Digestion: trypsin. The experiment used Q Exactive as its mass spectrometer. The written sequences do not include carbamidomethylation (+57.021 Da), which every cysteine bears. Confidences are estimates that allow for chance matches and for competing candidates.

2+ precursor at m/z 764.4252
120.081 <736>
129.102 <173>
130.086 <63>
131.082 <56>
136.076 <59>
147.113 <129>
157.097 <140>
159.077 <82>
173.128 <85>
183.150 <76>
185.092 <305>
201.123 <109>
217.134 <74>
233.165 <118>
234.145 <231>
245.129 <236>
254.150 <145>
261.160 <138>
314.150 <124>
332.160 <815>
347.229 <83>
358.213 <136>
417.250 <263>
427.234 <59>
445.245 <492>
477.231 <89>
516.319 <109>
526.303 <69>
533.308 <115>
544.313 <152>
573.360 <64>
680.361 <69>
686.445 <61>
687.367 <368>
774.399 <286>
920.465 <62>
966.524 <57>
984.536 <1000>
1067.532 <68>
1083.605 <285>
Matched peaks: y10 (984.536), b3 (332.160), imm(F) (120.081), b4 (445.245), y7 (687.367), b2 (185.092), y8 (774.399), y11 (1083.605), a4 (417.250), internal PF (245.129), y2 (234.145), y1-H2O (129.102), b5 (544.313), a2 (157.097), internal FI (261.160), internal PFI (358.213), y1 (147.113), b3-H2O (314.150), internal FI-CO (233.165), a5 (516.319), internal IS (201.123), y5 (477.231), internal IS-CO (173.128), internal AS (159.077), internal PF-CO (217.134), b5-H2O (526.303), y1-NH3 (130.086), b4-H2O (427.234), y10-H2O (966.524), internal AS-CO (131.082)
Candidates, best first:
1. SPFIVPISPLGDASK	secure, 99%
Chemical formula: C71H114N16O21
Mass error: +0.9 ppm
Intensity explained: 90%
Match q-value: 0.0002
Stretches of unproven order: S1-P2, P6-I7, P9-L10, G11-A13